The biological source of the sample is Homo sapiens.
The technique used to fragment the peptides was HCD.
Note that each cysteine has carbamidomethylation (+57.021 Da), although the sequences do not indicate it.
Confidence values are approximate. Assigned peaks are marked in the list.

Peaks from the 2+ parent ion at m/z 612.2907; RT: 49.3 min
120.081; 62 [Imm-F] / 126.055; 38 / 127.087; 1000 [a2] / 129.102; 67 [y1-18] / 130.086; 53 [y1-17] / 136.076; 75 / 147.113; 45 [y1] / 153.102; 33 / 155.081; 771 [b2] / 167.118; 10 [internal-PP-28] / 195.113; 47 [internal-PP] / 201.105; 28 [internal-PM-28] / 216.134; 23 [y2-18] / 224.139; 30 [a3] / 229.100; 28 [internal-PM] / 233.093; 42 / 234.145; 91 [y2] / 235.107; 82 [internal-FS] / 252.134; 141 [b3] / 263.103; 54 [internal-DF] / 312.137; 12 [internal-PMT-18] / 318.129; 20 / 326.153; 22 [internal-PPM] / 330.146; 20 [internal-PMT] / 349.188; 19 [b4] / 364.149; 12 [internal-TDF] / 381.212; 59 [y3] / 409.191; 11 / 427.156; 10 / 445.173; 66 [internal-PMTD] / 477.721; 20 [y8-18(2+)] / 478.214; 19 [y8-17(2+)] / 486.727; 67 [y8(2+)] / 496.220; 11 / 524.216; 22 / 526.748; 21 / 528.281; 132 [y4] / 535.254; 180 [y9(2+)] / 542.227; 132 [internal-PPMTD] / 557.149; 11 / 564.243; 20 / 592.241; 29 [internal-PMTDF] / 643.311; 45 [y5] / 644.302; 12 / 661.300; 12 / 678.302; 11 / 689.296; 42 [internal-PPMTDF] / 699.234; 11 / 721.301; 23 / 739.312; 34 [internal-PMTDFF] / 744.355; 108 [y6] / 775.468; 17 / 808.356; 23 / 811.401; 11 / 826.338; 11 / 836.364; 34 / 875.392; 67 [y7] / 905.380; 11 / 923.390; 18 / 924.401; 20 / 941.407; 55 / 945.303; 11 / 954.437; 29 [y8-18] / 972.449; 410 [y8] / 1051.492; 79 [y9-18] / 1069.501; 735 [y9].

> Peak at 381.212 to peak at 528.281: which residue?
The spacing comes out at 147.069. That corresponds to phenylalanine (F), residue mass 147.068.

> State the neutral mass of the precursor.
The expression (m/z − 1.00728) × 2 evaluates to 1222.567 Da.

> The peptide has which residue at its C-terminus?
Lysine, K.

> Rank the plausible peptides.
#1 GPPPMTDFFSK (confidence 99%)

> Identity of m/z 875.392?
The peak at m/z 875.392 belongs to y7, i.e. the last 7 residues (MTDFFSK), charge 1+.

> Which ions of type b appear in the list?
b2, b3 and b4.